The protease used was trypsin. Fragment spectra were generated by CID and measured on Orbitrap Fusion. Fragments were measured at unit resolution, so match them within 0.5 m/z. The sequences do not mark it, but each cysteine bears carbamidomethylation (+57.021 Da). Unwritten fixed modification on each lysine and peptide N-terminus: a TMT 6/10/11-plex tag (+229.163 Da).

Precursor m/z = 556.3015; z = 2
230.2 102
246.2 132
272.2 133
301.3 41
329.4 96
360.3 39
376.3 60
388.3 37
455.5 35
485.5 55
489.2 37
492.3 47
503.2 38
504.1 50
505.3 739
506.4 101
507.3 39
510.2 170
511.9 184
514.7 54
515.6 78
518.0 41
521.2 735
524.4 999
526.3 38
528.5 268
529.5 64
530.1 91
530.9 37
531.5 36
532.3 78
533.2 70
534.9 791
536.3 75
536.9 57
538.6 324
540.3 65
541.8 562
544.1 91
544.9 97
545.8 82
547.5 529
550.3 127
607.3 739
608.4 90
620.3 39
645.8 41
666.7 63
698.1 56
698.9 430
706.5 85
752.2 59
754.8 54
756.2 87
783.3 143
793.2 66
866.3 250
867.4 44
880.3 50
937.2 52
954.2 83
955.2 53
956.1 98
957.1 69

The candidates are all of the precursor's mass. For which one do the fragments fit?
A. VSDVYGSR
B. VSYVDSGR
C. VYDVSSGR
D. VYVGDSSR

Best fit: C

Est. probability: 99%
Explained peaks: 329.4 (b1), 388.3 (y4-H2O), 492.3 (b2), 505.3 (y5), 506.4 (y5 M+1), 547.5 (precursor-H2O²⁺), 607.3 (b3), 608.4 (b3 M+1), 620.3 (y6), 706.5 (b4), 783.3 (y7)